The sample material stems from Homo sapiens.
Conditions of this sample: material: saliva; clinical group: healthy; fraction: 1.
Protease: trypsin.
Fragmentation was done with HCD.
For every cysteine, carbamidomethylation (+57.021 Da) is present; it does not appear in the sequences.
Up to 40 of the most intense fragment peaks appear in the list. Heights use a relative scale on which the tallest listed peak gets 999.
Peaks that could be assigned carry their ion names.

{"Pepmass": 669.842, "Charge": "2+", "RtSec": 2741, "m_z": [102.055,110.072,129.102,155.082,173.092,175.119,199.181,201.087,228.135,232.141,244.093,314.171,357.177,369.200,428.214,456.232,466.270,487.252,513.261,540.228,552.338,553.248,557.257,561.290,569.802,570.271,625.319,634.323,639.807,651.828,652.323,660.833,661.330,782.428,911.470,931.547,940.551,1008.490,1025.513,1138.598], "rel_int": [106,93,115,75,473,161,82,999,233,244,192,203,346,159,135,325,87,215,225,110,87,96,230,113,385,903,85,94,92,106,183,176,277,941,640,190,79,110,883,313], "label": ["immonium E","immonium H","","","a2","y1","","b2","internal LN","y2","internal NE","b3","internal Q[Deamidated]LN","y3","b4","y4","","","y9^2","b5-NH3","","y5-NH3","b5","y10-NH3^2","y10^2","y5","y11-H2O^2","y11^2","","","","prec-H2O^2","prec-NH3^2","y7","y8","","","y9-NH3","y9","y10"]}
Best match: AQ[Deamidated]LNELVNSHGR - 99%
Modified residues: deamidation on Q2; Chemical formula: C55H91N19O20; Theoretical neutral mass: 1337.6688 Da; Protein's organism: Homo sapiens; Order not shown by the fragments: L6-V7